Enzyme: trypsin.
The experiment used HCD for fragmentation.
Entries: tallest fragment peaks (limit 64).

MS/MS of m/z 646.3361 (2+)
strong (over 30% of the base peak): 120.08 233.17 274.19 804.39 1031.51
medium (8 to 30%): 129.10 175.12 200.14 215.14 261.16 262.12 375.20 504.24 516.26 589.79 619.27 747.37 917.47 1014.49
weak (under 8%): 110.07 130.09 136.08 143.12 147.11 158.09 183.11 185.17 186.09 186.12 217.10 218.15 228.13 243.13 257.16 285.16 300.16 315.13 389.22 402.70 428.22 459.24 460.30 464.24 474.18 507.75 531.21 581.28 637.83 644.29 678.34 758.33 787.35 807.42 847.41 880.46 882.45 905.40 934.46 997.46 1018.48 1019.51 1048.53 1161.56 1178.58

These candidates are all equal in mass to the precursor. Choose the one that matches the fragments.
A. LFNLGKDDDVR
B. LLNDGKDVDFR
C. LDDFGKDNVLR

Answer: A

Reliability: 99%
Matched peaks: 120.08 immonium F, 158.09 y1-NH3, 175.12 y1, 186.12 GK internal, 200.14 NL-CO internal, 228.13 NL internal, 233.17 a2, 257.16 y2-NH3, 261.16 b2, 262.12 FN internal, 274.19 y2, 285.16 NLG internal, 375.20 b3, 389.22 y3, 402.70 y7²⁺, 459.24 y8²⁺, 474.18 KDDD internal, 504.24 y4, 507.75 y9-NH3²⁺, 516.26 y9²⁺, 581.28 y10-NH3²⁺, 589.79 y10²⁺, 619.27 y5, 637.83 precursor-NH3²⁺, 747.37 y6, 787.35 y7-NH3, 804.39 y7, 917.47 y8, 1014.49 y9-NH3, 1018.48 b9, 1031.51 y9, 1161.56 y10-NH3, 1178.58 y10